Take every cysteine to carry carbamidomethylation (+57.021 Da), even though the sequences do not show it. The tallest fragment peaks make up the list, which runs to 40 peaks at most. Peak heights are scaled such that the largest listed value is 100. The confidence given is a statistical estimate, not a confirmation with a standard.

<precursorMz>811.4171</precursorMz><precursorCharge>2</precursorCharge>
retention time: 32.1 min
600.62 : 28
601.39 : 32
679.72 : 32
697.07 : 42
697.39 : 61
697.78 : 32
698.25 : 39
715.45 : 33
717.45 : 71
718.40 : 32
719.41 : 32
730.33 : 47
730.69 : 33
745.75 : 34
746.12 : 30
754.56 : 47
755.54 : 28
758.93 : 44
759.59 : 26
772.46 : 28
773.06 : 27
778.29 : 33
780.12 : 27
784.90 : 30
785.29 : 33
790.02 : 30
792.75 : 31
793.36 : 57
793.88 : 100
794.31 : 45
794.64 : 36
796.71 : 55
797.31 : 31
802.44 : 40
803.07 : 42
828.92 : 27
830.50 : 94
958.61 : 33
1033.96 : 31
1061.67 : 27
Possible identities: {"YAGDQEKIQLETAR": 0.90}
Mods: none
Monoisotopic mass: 1620.8107 Da
Precursor error: +5.5 ppm
Intensity explained: 17%
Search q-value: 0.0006
Precursor neutral mass: 1620.820 Da
Residues whose order the peaks leave open: Y1-E6, Q9-R14
Matched peaks:
600.62 : 28 "none"
601.39 : 32 "none"
679.72 : 32 "none"
697.07 : 42 "none"
697.39 : 61 "none"
697.78 : 32 "none"
698.25 : 39 "none"
715.45 : 33 "none"
717.45 : 71 "y6"
718.40 : 32 "y6+i"
719.41 : 32 "none"
730.33 : 47 "none"
730.69 : 33 "none"
745.75 : 34 "none"
746.12 : 30 "none"
754.56 : 47 "none"
755.54 : 28 "none"
758.93 : 44 "none"
759.59 : 26 "none"
772.46 : 28 "none"
773.06 : 27 "none"
778.29 : 33 "none"
780.12 : 27 "none"
784.90 : 30 "none"
785.29 : 33 "none"
790.02 : 30 "none"
792.75 : 31 "none"
793.36 : 57 "none"
793.88 : 100 "none"
794.31 : 45 "none"
794.64 : 36 "none"
796.71 : 55 "none"
797.31 : 31 "none"
802.44 : 40 "p-H2O²⁺"
803.07 : 42 "none"
828.92 : 27 "none"
830.50 : 94 "y7"
958.61 : 33 "y8"
1033.96 : 31 "none"
1061.67 : 27 "none"

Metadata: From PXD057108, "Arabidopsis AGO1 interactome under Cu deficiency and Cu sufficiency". The sample was obtained from Arabidopsis thaliana. Conditions of this sample: strain: Col-0; material: seedlings; time: 12 days growth; extract: Strep-Tactin affinity purification of TST-AGO1 complexes. The protease here was trypsin. Which instrument and fragmentation? Orbitrap Fusion and CID. Low-resolution MS/MS; allow 0.5 m/z on fragment masses.